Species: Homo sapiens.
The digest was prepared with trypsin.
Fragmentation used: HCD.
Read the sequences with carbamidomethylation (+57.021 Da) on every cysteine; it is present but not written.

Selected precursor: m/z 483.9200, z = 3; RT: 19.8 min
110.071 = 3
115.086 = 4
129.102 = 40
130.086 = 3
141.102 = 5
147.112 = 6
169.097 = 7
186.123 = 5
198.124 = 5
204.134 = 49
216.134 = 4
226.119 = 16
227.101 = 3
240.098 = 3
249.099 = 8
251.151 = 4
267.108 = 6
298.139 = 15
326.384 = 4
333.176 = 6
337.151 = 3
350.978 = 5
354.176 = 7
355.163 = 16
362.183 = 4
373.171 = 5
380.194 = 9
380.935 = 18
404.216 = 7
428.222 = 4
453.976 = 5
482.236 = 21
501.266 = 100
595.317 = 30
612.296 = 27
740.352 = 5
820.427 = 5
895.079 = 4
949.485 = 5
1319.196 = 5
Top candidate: SKEHLPQQPAEGK isolated at M+1
Assignment confidence: 0.90
Other contenders: -
Modifications: none; Calculated mass: 1447.7419 Da; Share of listed intensity explained: 85%; Cleavages seen: 9 of 12; Protein match: IQ domain-containing protein N (IQCN, Q9H0B3); Residues: 61-73; Observed mass: 1448.738 Da (M+1 peak)
Marked peaks: 147.112 -> y1; 204.134 -> y2; 333.176 -> y3; 404.216 -> y4; 501.266 -> y5; 216.134 -> b2; 482.236 -> b4; 595.317 -> b5; 820.427 -> b7; 129.102 -> y1-H2O; 130.086 -> y1-NH3; 186.123 -> y2-H2O; 612.296 -> y6-NH3; 740.352 -> y7-NH3; 198.124 -> b2-H2O; 141.102 -> int PA-CO; 169.097 -> int PA; 226.119 -> int PQ; 249.099 -> int EH-H2O; 251.151 -> int HL; 267.108 -> int EH; 298.139 -> int PAE; 354.176 -> int PQQ; 355.163 -> int PAEG; 362.183 -> int EHL-H2O; 380.194 -> int EHL; 110.071 -> Imm-H